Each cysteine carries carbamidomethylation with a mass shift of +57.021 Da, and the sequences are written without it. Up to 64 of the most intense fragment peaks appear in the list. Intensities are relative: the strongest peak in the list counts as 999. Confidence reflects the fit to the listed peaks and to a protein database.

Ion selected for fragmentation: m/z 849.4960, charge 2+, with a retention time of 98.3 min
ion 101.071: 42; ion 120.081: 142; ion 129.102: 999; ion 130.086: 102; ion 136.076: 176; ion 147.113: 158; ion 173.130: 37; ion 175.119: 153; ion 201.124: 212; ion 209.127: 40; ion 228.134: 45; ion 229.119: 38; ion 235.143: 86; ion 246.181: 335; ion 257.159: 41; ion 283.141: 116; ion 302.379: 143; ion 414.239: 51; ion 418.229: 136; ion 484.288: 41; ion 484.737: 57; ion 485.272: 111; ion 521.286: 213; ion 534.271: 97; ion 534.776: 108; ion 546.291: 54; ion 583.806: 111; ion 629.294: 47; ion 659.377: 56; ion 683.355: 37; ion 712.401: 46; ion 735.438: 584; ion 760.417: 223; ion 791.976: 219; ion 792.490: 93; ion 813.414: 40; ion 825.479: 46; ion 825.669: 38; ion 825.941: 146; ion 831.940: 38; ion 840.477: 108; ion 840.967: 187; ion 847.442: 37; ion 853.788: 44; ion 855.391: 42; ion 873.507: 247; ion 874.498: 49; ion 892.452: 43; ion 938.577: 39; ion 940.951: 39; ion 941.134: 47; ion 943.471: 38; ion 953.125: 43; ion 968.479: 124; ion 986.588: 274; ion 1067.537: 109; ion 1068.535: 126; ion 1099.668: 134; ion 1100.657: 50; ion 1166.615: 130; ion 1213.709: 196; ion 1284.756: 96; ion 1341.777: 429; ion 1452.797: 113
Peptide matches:
1. DIKGANLLLTLQGDVK 0.99
PTMs: none
Elemental formula: C75H132N20O24
Monoisotopic mass: 1696.9723 Da
Mass error: +3.0 ppm
Backbone bonds with an ion: 14 of 15
Species: Homo sapiens
Order taken from the database: G13-D14
Marked peaks:
147.11: y1+ +K
246.18: y2+ +V
418.23: y4+ +GD
546.29: y5+ +Q
659.38: y6+ +L
760.42: y7+ +T
873.51: y8+ +L
986.59: y9+ +L
1099.67: y10+ +L
1213.71: y11+ +N
1284.76: y12+ +A
1341.78: y13+ +G
735.44: y14++ +K
791.98: y15++ +I
229.12: b2+ +DI
414.24: b4+ +KG
485.27: b5+ +A
712.40: b7+ +NL
825.48: b8+ +L
938.58: b9+ +L
1452.80: b14+
129.10: y1-H2O+
130.09: y1-NH3+
201.12: a2+
840.48: prec-H2O++
840.97: prec-NH3++
228.13: internal-NL
257.16: internal-KGA
101.07: Imm-Q

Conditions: Source organism: Homo sapiens. Sample conditions: material: cultured breast cancer cells; fraction: 01. Protease for the digest: trypsin. Note that fragmentation was by HCD.